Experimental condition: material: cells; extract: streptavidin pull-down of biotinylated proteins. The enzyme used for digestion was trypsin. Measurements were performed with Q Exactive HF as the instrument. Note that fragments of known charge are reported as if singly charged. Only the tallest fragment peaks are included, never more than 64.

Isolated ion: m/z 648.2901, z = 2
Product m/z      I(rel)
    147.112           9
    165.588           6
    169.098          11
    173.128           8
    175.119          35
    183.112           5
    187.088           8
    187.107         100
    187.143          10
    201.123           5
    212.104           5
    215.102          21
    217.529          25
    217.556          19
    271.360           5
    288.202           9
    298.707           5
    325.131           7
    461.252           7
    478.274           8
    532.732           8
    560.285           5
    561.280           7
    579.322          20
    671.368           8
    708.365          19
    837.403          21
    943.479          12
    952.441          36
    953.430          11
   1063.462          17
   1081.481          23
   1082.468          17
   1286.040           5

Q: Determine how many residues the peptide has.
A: 10 residues long.

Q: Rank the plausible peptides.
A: DVEDEETW[Trp->Kynurenin]IR (confidence 90%)

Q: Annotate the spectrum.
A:
- 187.11: a2
- 952.44: y7
- 175.12: y1
- 1081.48: y8
- 837.40: y6
- 215.10: b2
- 579.32: y4
- 708.37: y5
- 1063.46: y8-H2O
- 288.20: y2
- 532.73: y8-NH3++
- 478.27: y3
- 461.25: y3-NH3

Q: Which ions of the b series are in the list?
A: b2.

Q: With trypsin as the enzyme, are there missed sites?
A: Missed cleavages: none.

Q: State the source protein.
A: Spectrin alpha chain, non-erythrocytic 1 (SPTAN1, Q13813), residues 792 to 801.

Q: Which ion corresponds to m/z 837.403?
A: The signal at m/z 837.403 corresponds to y6, namely the last 6 residues (EETWIR), charge 1+.